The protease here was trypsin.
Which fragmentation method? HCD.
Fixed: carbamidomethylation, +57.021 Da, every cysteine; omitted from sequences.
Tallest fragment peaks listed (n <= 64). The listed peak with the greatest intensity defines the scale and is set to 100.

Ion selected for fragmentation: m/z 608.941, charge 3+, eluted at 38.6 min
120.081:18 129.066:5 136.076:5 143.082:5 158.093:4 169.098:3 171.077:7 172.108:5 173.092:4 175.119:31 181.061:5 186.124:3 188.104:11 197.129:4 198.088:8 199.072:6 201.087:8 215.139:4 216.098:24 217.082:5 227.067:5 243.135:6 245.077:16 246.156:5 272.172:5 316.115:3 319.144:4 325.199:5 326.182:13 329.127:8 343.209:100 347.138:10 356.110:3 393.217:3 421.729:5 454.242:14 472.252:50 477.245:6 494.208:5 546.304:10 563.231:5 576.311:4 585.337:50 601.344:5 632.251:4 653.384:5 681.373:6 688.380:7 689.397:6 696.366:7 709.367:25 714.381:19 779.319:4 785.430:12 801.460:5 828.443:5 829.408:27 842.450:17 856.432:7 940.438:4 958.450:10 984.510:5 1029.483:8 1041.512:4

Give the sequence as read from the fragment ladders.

With m/z 608.941 and charge 3+, the precursor has a neutral mass of 1823.801 Da.

The y series is read from the C-terminus and starts from water plus a proton (19.018):
y1 175.119: +156.101 = R
y2 246.156: +71.037 = A
y3 343.209: +97.053 = P
y4 472.252: +129.043 = E
y5 585.337: +113.085 = L/I
y6 714.381: +129.044 = E
y7 829.408: +115.027 = D
y8 958.450: +129.042 = E
y9 1029.483: +71.033 = A
Remainder from the last y ion to MH+: 795.33 = an unassigned stretch

b-ion series, N-terminus onward, starting at 1.007 (a proton):
b2 216.098: +215.091 = possibly N + T, or Q + S
b3 347.138: +131.040 = M
b4 494.208: +147.070 = F

From b 494.208, y 1029.483 and the neutral mass: 302.12 = an unassigned stretch

The steps fix [gap 215.091]MF[gap 302.12]AEDELEPAR, where a mass stands for residues that they leave open. L is written for L/I.

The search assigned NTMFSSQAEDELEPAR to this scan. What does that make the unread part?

215.091 Da is NT, whose residues add up to 215.091.
302.12 Da is SSQ, whose residues add up to 302.123.
Whole peptide: calculated 1823.800 Da, measured 1823.801.

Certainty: high
Identified fragments:
* 120.081 = F immonium
* 158.093 = y1-NH3
* 169.098 = internal-PA
* 172.108 = y3++
* 173.092 = internal-AE-CO
* 175.119 = y1
* 188.104 = a2
* 198.088 = b2-H2O
* 199.072 = b2-NH3
* 201.087 = internal-AE
* 215.139 = internal-EL-CO
* 216.098 = b2
* 217.082 = internal-ED-CO
* 227.067 = internal-ED-H2O
* 243.135 = internal-EL
* 245.077 = internal-ED
* 246.156 = y2
* 316.115 = internal-AED
* 319.144 = a3
* 325.199 = y3-H2O
* 326.182 = y3-NH3
* 329.127 = b3-H2O
* 343.209 = y3
* 347.138 = b3
* 454.242 = y4-H2O
* 472.252 = y4
* 494.208 = b4
* 563.231 = b5-H2O
* 585.337 = y5
* 696.366 = y6-H2O
* 714.381 = y6
* 829.408 = y7
* 940.438 = y8-H2O
* 958.450 = y8
* 1029.483 = y9